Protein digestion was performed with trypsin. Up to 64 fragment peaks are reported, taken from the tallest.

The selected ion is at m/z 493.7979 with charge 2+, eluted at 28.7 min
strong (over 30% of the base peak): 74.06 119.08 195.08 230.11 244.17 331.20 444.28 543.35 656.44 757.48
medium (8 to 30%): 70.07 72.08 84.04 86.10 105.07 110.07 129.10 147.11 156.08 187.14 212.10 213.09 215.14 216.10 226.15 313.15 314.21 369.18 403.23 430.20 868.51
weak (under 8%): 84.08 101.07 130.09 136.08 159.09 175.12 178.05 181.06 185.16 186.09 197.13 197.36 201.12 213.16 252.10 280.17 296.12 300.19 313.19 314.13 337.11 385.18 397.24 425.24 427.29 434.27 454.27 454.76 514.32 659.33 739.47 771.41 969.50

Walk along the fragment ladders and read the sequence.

Neutral mass 985.581 Da (precursor m/z 493.7979, 2+).

y series read C-terminus first; origin at water plus a proton (19.018):
y1 147.11: +128.09 = K
y2 244.17: +97.06 = P
y3 331.20: +87.03 = S
y4 444.28: +113.08 = L/I
y5 543.35: +99.07 = V
y6 656.44: +113.09 = L/I
y7 757.48: +101.04 = T
Subtracting the last y ion from MH+: 229.11 = a mass that would fit Q + T

Putting the steps together: [229.11]TLVLSPK. This is not a full sequence. L stands for leucine or isoleucine, which have the same mass.

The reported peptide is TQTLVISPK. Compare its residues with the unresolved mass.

TQ accounts for the 229.11 gap (calc. 229.106).
The peptide's calculated mass is 985.581 Da.

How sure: 0.99
Annotated peaks:
| m/z | ion |
|---|---|
| 70.07 | immonium P |
| 72.08 | immonium V |
| 74.06 | a_1 |
| 84.04 | immonium Q-NH3 |
| 84.08 | immonium K-NH3 |
| 86.10 | immonium L/I |
| 101.07 | immonium Q |
| 129.10 | y_1-H2O |
| 130.09 | y_1-NH3 |
| 147.11 | y_1 |
| 185.16 | internal LV-CO |
| 187.14 | internal TL-CO |
| 197.13 | internal TL-H2O |
| 201.12 | internal IS |
| 212.10 | b_2-H2O |
| 213.09 | b_2-NH3 |
| 213.16 | internal LV |
| 215.14 | internal TL |
| 226.15 | y_2-H2O |
| 230.11 | b_2 |
| 244.17 | y_2 |
| 300.19 | internal VIS |
| 313.15 | b_3-H2O |
| 313.19 | y_3-H2O |
| 314.13 | b_3-NH3 |
| 314.21 | internal TLV |
| 331.20 | y_3 |
| 397.24 | internal VISP |
| 427.29 | internal TLVI |
| 434.27 | y_8-H2O++ |
| 444.28 | y_4 |
| 543.35 | y_5 |
| 656.44 | y_6 |
| 739.47 | y_7-H2O |
| 757.48 | y_7 |
| 868.51 | y_8-NH3 |